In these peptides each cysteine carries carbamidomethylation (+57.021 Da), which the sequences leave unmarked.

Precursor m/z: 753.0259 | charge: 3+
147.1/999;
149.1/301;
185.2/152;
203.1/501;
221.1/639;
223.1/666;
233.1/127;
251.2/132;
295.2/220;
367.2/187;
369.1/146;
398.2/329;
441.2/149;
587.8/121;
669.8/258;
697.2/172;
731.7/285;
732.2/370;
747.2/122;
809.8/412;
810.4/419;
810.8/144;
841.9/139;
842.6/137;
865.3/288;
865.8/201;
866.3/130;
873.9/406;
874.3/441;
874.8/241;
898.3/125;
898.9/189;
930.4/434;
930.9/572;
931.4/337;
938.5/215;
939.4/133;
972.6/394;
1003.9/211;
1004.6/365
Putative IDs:
1. SYM[+15.9949]LQDSLEHVQLFDLM[+15.9949]R (confidence 0.90)
Mods: oxidation on M3 and oxidation on M17
Molecular formula: C98H153N25O32S2
Calculated monoisotopic mass: 2256.0555 Da
Mass error: +0.2 ppm
Intensity explained: 37%
Bonds covered: 8 of 17
Protein: Dual specificity protein kinase CLK3 (Clk3, O35492)
Taxon: Mus musculus
Neutral mass: 2256.056 Da
Ions assigned:
147.1/999 (?);
149.1/301 (?);
185.2/152 (?);
203.1/501 (?);
221.1/639 (?);
223.1/666 (a2);
233.1/127 (b2-H2O);
251.2/132 (b2);
295.2/220 (?);
367.2/187 (?);
369.1/146 (?);
398.2/329 (b3);
441.2/149 (?);
587.8/121 (y9 2+);
669.8/258 (y16 3+);
697.2/172 (y5);
731.7/285 (?);
732.2/370 (?);
747.2/122 (p-H2O 3+);
809.8/412 (y13 2+);
810.4/419 (y6);
810.8/144 (?);
841.9/139 (?);
842.6/137 (?);
865.3/288 (?);
865.8/201 (?);
866.3/130 (?);
873.9/406 (?);
874.3/441 (y14 2+);
874.8/241 (?);
898.3/125 (?);
898.9/189 (?);
930.4/434 (?);
930.9/572 (y15 2+);
931.4/337 (?);
938.5/215 (y7);
939.4/133 (y7 M+1);
972.6/394 (?);
1003.9/211 (y16 2+);
1004.6/365 (?)

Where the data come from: Sample organism: Mus musculus. Proteolysis: trypsin. The fragmentation method was HCD, and the measurements were made on Orbitrap Fusion Lumos. Low-resolution MS/MS; allow 0.5 m/z on fragment masses.